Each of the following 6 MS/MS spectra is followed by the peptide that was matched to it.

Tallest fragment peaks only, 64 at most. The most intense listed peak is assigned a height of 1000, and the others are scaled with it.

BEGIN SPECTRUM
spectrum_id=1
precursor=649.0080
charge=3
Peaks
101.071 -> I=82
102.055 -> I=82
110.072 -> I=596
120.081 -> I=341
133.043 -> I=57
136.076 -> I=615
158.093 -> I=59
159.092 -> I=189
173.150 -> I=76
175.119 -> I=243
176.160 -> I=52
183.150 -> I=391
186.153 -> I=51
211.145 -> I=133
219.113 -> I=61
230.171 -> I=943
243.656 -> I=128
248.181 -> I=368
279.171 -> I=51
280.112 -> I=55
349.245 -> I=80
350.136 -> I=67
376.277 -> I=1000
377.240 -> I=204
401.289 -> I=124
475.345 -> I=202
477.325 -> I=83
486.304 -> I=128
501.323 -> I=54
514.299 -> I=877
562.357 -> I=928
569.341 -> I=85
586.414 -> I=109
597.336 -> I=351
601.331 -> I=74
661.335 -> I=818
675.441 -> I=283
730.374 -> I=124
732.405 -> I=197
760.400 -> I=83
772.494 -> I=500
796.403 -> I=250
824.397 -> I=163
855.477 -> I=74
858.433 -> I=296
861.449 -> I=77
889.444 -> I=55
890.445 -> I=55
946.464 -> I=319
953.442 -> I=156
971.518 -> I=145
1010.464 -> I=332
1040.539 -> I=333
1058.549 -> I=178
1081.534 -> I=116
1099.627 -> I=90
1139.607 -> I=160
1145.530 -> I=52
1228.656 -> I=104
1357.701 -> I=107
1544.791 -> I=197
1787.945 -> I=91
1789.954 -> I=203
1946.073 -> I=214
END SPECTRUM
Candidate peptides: {"[+229.1629]-FHM[+15.9949]YEGYPLWK[+229.1629]": 0.99}
Calculated monoisotopic mass: 1944.0010 Da; Precursor error: +0.6 ppm; Explained intensity: 68%; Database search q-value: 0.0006; Protein: Purine nucleoside phosphorylase (PNP, P00491); Location: 85-95; Protein's organism: Homo sapiens; Order not fixed by the main ion series: none
Fragment assignments:
m/z 376.277: y1
m/z 230.171: tag ion
m/z 562.357: y2
m/z 514.299: b2
m/z 661.335: b3
m/z 136.076: Y immonium
m/z 110.072: H immonium
m/z 772.494: y4
m/z 183.150: PL-CO internal
m/z 597.336: b3-CH4SO
m/z 120.081: F immonium
m/z 1010.464: b6
m/z 946.464: b6-CH4SO
m/z 675.441: y3
m/z 796.403: a4
m/z 377.240: b1
m/z 159.092: W immonium
m/z 824.397: b4
m/z 953.442: b5
m/z 211.145: PL internal
m/z 486.304: a2
m/z 760.400: b4-CH4SO
m/z 102.055: E immonium
m/z 349.245: a1
m/z 350.136: YEG internal
m/z 890.445: b5-CH4SO isotope
m/z 889.444: b5-CH4SO

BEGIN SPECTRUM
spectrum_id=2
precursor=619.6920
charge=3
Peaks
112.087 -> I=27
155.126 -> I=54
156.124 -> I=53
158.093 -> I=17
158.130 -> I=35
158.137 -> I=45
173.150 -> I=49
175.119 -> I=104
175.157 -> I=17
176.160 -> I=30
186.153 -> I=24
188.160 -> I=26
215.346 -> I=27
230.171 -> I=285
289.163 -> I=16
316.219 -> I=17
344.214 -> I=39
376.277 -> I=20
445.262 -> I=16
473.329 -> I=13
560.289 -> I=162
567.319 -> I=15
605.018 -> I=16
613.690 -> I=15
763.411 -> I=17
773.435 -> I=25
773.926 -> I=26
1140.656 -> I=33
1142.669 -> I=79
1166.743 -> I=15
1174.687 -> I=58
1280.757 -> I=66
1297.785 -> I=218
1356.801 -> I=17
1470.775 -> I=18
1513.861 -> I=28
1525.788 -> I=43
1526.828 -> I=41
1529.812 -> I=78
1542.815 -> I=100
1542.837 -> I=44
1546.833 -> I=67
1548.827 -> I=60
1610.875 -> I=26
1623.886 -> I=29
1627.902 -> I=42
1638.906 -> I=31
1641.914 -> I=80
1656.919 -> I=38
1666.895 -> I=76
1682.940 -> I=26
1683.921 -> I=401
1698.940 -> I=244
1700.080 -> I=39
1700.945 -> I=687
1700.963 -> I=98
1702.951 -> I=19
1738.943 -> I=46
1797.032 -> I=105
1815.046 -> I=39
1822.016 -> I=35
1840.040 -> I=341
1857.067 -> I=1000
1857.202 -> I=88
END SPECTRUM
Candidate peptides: {"[+229.1629]-NTDMK[+229.1629]YK[+229.1629]NR": 0.90}
Calculated monoisotopic mass: 1856.0547 Da; Precursor error: -0.3 ppm; Explained intensity: 36%; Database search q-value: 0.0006; Order not fixed by the main ion series: K5-K7
Fragment assignments:
m/z 1857.067: precursor
m/z 230.171: tag ion
m/z 1297.785: y6
m/z 560.289: b3
m/z 175.119: y1
m/z 1280.757: y6-NH3
m/z 344.214: b1
m/z 1513.861: y8
m/z 112.087: R-NH3 immonium
m/z 1682.940: b8
m/z 316.219: a1
m/z 158.093: y1-NH3
m/z 289.163: y2
m/z 445.262: b2
m/z 613.690: precursor-H2O+++
m/z 1166.743: y5

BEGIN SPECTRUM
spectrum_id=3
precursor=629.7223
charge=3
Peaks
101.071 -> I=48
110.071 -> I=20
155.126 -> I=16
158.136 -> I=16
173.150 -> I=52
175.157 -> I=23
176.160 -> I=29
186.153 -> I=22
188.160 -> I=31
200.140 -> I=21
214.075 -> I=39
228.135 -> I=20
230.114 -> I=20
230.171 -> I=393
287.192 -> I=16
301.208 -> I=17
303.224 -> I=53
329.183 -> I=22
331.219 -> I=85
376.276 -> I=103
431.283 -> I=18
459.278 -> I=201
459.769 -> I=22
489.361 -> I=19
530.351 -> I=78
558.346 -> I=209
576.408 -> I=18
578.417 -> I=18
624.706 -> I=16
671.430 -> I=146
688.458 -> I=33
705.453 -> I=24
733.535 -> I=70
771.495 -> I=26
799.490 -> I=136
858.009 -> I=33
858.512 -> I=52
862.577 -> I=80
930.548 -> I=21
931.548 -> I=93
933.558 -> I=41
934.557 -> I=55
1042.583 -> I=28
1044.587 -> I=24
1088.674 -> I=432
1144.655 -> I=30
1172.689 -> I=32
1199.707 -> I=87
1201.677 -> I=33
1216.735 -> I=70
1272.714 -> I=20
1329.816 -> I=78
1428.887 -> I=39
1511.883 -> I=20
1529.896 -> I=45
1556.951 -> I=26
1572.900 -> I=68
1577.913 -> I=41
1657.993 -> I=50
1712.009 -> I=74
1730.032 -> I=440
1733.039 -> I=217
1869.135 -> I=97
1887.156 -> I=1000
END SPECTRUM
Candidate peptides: {"[+229.1629]-TQVLQPEEK[+229.1629]K[+229.1629]": 0.99}
Calculated monoisotopic mass: 1886.1445 Da; Precursor error: +0.3 ppm; Explained intensity: 63%; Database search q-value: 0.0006; Protein: Mitochondrial inner membrane m-AAA protease component AFG3L2 (AFG3L2, Q9Y4W6); Location: 560-569; Protein's organism: Homo sapiens; Order not fixed by the main ion series: P6-E7
Fragment assignments:
m/z 1887.156: precursor
m/z 1088.674: y5
m/z 230.171: tag ion
m/z 558.346: b3
m/z 459.278: b2
m/z 671.430: b4
m/z 799.490: b5
m/z 376.276: y1
m/z 1199.707: y6-NH3
m/z 331.219: b1
m/z 862.577: y3
m/z 530.351: a3
m/z 1329.816: y7
m/z 733.535: y2
m/z 1216.735: y6
m/z 303.224: a1
m/z 101.071: Q immonium
m/z 1428.887: y8
m/z 771.495: a5
m/z 1556.951: y9
m/z 1511.883: b9
m/z 431.283: a2

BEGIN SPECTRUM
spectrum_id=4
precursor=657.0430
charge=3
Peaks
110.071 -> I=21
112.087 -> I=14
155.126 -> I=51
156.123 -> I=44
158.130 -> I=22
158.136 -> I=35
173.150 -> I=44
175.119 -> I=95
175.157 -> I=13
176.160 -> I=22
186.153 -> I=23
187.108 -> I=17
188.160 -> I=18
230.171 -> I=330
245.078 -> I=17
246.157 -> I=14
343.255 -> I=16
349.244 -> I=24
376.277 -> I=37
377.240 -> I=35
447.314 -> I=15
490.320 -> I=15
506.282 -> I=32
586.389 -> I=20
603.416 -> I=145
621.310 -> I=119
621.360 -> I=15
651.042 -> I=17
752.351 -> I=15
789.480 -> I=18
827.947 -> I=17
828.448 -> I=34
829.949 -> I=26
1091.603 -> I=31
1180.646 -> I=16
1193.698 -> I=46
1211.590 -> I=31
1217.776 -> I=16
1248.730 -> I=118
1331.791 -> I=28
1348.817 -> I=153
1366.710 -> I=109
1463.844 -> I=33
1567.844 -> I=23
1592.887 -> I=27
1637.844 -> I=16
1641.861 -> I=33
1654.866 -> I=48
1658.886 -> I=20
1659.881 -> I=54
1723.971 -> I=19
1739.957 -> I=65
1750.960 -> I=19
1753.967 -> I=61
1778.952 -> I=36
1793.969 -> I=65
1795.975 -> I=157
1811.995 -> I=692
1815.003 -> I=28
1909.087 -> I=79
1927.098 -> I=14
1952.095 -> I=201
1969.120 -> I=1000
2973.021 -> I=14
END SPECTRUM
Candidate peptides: {"[+229.1629]-FEDMAK[+229.1629]ADK[+229.1629]AR": 0.99}
Calculated monoisotopic mass: 1968.1071 Da; Precursor error: +0.0 ppm; Explained intensity: 49%; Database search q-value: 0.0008; Protein: High mobility group protein B1 (HMGB1, P09429); Location: 60-70; Protein's organism: Homo sapiens; Order not fixed by the main ion series: A5-K6, A7-D8
Fragment assignments:
m/z 1969.120: precursor
m/z 230.171: tag ion
m/z 1348.817: y8
m/z 603.416: y3
m/z 621.310: b3
m/z 1366.710: b8
m/z 175.119: y1
m/z 377.240: b1
m/z 1463.844: y9
m/z 506.282: b2
m/z 1331.791: y8-NH3
m/z 1592.887: y10
m/z 349.244: a1
m/z 586.389: y3-NH3
m/z 1723.971: b9
m/z 789.480: y5
m/z 651.042: precursor-H2O+++
m/z 1180.646: b6
m/z 1217.776: y7
m/z 752.351: b4
m/z 112.087: R-NH3 immonium
m/z 246.157: y2

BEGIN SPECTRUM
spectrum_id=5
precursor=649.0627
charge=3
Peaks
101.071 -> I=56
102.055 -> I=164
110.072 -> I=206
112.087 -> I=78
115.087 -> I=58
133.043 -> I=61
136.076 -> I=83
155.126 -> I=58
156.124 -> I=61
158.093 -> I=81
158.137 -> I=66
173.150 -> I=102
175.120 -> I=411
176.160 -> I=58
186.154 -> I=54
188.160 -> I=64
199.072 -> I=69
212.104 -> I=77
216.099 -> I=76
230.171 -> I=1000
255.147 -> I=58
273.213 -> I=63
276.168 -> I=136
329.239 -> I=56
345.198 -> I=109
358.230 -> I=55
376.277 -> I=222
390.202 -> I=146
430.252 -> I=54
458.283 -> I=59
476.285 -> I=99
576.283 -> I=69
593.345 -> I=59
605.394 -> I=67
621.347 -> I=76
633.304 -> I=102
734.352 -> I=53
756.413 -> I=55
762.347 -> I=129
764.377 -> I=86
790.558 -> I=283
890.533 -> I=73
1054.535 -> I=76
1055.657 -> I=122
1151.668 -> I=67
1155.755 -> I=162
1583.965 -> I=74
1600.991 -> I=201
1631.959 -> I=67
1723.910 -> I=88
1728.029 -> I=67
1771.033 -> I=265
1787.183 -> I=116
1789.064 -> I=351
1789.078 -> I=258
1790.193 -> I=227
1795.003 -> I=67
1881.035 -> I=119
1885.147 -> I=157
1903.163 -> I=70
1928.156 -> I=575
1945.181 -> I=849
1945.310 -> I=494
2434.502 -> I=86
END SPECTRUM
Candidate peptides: {"[+229.1629]-DLYIRPNIAQK[+229.1629]R": 0.90}
Calculated monoisotopic mass: 1944.1675 Da; Precursor error: -0.6 ppm; Explained intensity: 34%; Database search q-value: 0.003; Protein: FACT complex subunit SPT16 (SUPT16H, Q9Y5B9); Location: 664-675; Protein's organism: Homo sapiens; Order not fixed by the main ion series: I4-R5, P6-K11
Fragment assignments:
m/z 230.171: tag ion
m/z 1945.181: precursor
m/z 175.120: y1
m/z 1600.991: y11
m/z 1055.657: y7
m/z 345.198: b1
m/z 136.076: Y immonium
m/z 158.093: y1-NH3
m/z 112.087: R-NH3 immonium
m/z 621.347: b3
m/z 1583.965: y11-NH3
m/z 890.533: b5
m/z 458.283: b2
m/z 101.071: Q immonium

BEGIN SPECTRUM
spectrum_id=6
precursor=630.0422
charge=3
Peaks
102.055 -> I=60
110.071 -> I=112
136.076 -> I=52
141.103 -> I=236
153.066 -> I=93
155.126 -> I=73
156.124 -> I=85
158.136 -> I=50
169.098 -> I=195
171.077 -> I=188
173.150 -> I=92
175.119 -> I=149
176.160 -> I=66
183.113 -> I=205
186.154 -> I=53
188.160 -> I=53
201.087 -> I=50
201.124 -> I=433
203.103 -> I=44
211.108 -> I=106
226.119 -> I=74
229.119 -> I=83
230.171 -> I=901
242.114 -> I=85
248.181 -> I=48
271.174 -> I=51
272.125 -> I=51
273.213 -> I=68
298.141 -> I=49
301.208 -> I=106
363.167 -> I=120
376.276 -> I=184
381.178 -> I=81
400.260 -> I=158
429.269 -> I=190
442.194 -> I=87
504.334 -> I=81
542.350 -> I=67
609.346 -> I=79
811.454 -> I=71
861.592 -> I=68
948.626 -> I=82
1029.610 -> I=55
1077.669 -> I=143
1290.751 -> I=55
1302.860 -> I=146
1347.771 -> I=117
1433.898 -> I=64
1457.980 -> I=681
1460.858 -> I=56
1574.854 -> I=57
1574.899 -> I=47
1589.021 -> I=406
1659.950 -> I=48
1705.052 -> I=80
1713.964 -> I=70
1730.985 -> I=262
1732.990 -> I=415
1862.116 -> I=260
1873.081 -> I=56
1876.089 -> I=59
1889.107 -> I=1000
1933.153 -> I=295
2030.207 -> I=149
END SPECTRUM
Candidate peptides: {"[+229.1629]-AQLGPDESK[+229.1629]QK[+229.1629]": 0.90}
Calculated monoisotopic mass: 1887.1034 Da; Precursor error: +0.7 ppm; Explained intensity: 21%; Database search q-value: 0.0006; Protein: Histidine--tRNA ligase, cytoplasmic (HARS1, P12081); Location: 43-53; Protein's organism: Homo sapiens; Order not fixed by the main ion series: G4-D6
Fragment assignments:
m/z 230.171: tag ion
m/z 429.269: b2
m/z 376.276: y1
m/z 1077.669: y5
m/z 301.208: b1
m/z 948.626: y4
m/z 504.334: y2
m/z 811.454: b6
m/z 861.592: y3
m/z 273.213: a1
m/z 542.350: b3
m/z 102.055: E immonium

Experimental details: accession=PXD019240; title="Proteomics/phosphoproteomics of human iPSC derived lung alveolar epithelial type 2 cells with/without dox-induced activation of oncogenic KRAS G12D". The sample was taken from Homo sapiens. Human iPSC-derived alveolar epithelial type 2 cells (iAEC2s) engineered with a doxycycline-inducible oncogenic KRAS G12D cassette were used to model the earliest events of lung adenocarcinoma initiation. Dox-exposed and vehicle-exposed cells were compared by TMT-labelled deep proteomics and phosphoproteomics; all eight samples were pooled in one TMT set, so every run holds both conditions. The proteins had been digested by trypsin. Source instrument: Q Exactive HF-X. Fragments with a clear isotope pattern were recalculated as singly charged ions.